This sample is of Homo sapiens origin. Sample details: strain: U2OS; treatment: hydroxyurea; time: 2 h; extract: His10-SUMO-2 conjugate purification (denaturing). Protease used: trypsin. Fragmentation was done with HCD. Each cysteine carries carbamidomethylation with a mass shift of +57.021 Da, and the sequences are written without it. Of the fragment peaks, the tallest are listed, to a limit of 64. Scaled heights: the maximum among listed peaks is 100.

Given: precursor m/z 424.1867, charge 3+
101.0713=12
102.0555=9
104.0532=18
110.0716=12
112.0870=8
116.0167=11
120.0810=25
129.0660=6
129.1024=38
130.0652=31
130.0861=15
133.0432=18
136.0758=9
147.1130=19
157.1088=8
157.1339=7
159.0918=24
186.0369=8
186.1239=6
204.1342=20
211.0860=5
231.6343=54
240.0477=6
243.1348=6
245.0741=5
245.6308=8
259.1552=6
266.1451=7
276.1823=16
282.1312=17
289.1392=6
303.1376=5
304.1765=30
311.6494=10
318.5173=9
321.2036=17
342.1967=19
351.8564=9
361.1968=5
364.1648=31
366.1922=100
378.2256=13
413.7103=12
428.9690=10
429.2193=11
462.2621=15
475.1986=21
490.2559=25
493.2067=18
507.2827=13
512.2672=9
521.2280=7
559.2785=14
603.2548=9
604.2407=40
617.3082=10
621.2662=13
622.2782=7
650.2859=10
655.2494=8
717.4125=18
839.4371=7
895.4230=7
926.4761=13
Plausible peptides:
- RFWCQECGK | secure
Mass error: -0.0 ppm
Explained intensity: 44%
Bonds covered: 7 of 8
Protein: Zinc finger protein 445 (ZNF445, P59923)
Position in protein: 839-847
Organism: Homo sapiens
Measured neutral mass: 1269.538 Da
Stretches of unproven order: R1-F2
Interpreted peaks: y1 = 147.1130; y2 = 204.1342; y3 = 364.1648; y4 = 493.2067; y5 = 621.2662; b2 = 304.1765; b3 = 490.2559; b3++ = 245.6308; b4 = 650.2859; y1-H2O = 129.1024; y1-NH3 = 130.0861; y2-H2O = 186.1239; y4-H2O = 475.1986; y5-H2O = 603.2548; y5-NH3 = 604.2407; a2 = 276.1823; a3 = 462.2621; Imm-Q = 101.0713; Imm-E = 102.0555; Imm-R-NH3 = 112.0870; Imm-F = 120.0810; Imm-C(cam) = 133.0432; Imm-W = 159.0918